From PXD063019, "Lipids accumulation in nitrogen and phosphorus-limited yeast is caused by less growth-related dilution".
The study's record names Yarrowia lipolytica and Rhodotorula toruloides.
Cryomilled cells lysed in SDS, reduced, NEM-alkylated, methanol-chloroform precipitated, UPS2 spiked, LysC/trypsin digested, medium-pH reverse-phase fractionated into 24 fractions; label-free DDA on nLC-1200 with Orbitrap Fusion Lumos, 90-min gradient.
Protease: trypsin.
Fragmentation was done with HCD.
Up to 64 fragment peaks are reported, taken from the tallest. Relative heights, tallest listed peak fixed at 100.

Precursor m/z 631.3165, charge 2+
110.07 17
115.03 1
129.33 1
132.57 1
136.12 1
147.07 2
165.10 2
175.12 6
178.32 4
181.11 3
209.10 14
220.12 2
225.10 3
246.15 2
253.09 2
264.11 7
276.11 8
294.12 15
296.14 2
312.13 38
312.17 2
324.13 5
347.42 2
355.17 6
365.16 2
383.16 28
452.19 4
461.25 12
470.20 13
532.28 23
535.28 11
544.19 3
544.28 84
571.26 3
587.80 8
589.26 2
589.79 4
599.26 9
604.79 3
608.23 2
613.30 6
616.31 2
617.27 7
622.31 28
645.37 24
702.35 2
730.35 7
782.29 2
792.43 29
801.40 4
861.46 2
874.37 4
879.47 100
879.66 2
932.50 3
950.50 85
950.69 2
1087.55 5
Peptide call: SSHASFLASQAR (almost certain, 99%)
Mods: none; Precursor mass error: -2.1 ppm; Bonds covered: 10 of 11; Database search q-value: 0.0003; Measured neutral mass: 1260.618 Da; Residues the ladder does not order: S9-Q10
Fragment assignments: {"imm(H)": 110.07, "a2+": 147.07, "y1+": 175.12, "internal HA-CO": 181.11, "internal HA": 209.10, "internal SH": 225.10, "y2+": 246.15, "b3-H2O+": 294.12, "internal SHA": 296.14, "b3+": 312.13, "a4+": 355.17, "b4-H2O+": 365.16, "b4+": 383.16, "b5-H2O+": 452.19, "y4+": 461.25, "b5+": 470.20, "y5+": 532.28, "y10-H2O++": 535.28, "y10++": 544.28, "y11++": 587.80, "b6-H2O+": 599.26, "b6+": 617.27, "parent-H2O++": 622.31, "y6+": 645.37, "a7+": 702.35, "b7+": 730.35, "y7+": 792.43, "y8-H2O+": 861.46, "y8+": 879.47, "y9-H2O+": 932.50, "y9+": 950.50}